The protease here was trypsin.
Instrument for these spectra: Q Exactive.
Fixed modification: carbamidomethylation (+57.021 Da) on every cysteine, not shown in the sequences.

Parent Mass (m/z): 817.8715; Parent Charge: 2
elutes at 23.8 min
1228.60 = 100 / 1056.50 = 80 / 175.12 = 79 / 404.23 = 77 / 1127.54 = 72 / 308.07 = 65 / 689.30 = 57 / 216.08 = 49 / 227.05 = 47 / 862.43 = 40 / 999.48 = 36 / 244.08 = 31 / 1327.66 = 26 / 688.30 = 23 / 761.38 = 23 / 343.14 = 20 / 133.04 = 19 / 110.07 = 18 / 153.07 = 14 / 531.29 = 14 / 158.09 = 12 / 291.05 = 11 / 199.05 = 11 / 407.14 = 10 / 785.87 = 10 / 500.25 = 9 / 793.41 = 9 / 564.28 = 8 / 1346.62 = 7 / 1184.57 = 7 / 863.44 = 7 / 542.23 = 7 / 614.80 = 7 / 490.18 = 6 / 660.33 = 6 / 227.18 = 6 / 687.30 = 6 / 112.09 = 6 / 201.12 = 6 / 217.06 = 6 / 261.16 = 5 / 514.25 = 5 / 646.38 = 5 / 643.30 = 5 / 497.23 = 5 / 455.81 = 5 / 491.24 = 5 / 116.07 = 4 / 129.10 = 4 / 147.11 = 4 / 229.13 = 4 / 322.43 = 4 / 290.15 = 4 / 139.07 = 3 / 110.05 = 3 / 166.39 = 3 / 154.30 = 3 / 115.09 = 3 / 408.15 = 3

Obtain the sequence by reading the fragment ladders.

From precursor m/z 817.8715 and charge 2+, the neutral mass comes to 1633.728 Da.

The y-ion series, read from the C-terminus, with a start of 19.018 (water plus a proton):
y1 175.12: +156.10 = R
y2 290.15: +115.03 = D
y4 531.29: +241.14 = a gap that could be L/I + Q
y5 660.33: +129.04 = E
y6 761.38: +101.05 = T
y7 862.43: +101.05 = T
y8 999.48: +137.05 = H
y9 1056.50: +57.02 = G
y10 1127.54: +71.04 = A
y11 1228.60: +101.06 = T
y12 1327.66: +99.06 = V
Last y ion to MH+: 307.08 = a gap that could be C(+57.02) + M(+15.99)

b-ion series, N-terminus onward, starting at 1.007 (a proton):
b2 308.07: +307.06 = a gap that could be C(+57.02) + M(+15.99)
b3 407.14: +99.07 = V

That gives <gap 307.06>VTAGHTTE<gap 241.14>DR; these steps do not settle the rest.

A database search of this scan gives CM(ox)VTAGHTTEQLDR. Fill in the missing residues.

- C(cam)M(ox): calculated 307.066, observed 307.06
- QL: calculated 241.143, observed 241.14
Total: 1633.719 Da calculated, 1633.728 Da from the precursor.

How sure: 99%
Peaks accounted for:
- y11, 1228.60
- y9, 1056.50
- y1, 175.12
- y10, 1127.54
- b2, 308.07
- y7, 862.43
- y8, 999.48
- b2-CH4SO, 244.08
- y12, 1327.66
- y6, 761.38
- b3-CH4SO, 343.14
- a1, 133.04
- H immonium, 110.07
- y4, 531.29
- y1-NH3, 158.09
- b3, 407.14
- precursor-CH4SO++, 785.87
- y8++, 500.25
- y10++, 564.28
- y11++, 614.80
- b4-H2O, 490.18
- y5, 660.33
- R-NH3 immonium, 112.09
- int. VT, 201.12
- y5-NH3, 643.30
- y8-H2O++, 491.24
- y2, 290.15